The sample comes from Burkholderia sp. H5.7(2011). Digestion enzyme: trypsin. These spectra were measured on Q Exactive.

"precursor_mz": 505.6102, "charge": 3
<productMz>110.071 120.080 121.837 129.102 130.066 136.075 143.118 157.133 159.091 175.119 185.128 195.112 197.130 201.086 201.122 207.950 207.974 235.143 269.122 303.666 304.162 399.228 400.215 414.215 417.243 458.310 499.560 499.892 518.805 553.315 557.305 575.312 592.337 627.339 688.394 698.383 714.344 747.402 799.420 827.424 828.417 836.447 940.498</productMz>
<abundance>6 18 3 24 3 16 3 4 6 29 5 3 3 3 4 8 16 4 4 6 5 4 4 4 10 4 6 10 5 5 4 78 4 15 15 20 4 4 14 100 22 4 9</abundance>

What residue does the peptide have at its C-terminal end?
Arginine (R)

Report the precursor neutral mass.
It comes to 1513.809 Da, via (m/z − 1.00728) × 3.

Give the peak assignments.
- int IA-CO, 157.133
- y1, 175.119
- int IA, 185.128
- int AE, 201.086
- int SL, 201.122
- y2, 304.162
- b3, 399.228
- y3-NH3, 400.215
- b7++, 414.215
- y3, 417.243
- y5-H2O, 557.305
- y5, 575.312
- b5, 627.339
- y6, 688.394
- b6, 698.383
- y7-H2O, 799.420
- b7, 827.424
- b8, 940.498

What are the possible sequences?
IERIDAEIASLER (near certain, 99%)